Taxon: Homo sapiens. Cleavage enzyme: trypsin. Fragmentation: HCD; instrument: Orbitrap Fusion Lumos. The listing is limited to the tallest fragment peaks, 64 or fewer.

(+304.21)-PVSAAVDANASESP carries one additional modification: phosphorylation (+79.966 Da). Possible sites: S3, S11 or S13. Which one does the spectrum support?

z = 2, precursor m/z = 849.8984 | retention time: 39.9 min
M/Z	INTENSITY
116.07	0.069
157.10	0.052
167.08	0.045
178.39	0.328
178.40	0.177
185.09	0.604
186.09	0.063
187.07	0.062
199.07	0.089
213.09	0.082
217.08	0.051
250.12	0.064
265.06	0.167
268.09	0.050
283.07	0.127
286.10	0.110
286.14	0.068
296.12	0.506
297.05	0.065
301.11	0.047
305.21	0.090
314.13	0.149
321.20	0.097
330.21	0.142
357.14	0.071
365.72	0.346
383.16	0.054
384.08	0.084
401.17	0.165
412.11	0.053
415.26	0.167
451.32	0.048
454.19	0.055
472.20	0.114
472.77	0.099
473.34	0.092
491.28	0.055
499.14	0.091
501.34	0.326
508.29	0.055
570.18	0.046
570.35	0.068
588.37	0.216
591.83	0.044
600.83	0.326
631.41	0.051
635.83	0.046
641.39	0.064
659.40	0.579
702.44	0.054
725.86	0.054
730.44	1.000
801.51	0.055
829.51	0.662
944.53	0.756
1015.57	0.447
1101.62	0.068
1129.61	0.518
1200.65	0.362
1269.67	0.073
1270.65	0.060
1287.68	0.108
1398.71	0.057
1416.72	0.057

Answer: S13 ((+304.21)-PVSAAVDANASES(+79.97)P). When tested against y2+ at 283.07, b11+ at 1287.68 and b12+ at 1416.72, the placement at S13 holds and the placement at S11 does not. Looking at b5+ at 730.44, b6+ at 829.51 and b7+ at 944.53, the match is with S13, not with S3.

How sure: 99%
Ion assignments:
y1+: 116.07
y2-H3PO4+: 185.09
internal AN: 186.09
internal DA: 187.07
internal SE-H2O: 199.07
internal SE: 217.08
y2-H2O+: 265.06
y2+: 283.07
internal AVD: 286.14
internal ES(+79.97): 297.05
internal DAN: 301.11
intact tag: 305.21
y3-H3PO4+: 314.13
internal SES(+79.97): 384.08
y4-H3PO4+: 401.17
y3+: 412.11
y5-H3PO4+: 472.20
a2+: 473.34
y4+: 499.14
b2+: 501.34
y5+: 570.18
b3-H2O+: 570.35
b3+: 588.37
a4+: 631.41
b4-H2O+: 641.39
b4+: 659.40
a5+: 702.44
b5+: 730.44
a6+: 801.51
b6+: 829.51
b7+: 944.53
b8+: 1015.57
a9+: 1101.62
b9+: 1129.61
b10+: 1200.65
b11-H2O+: 1269.67
b11-NH3+: 1270.65
b11+: 1287.68
b12-H2O+: 1398.71
b12+: 1416.72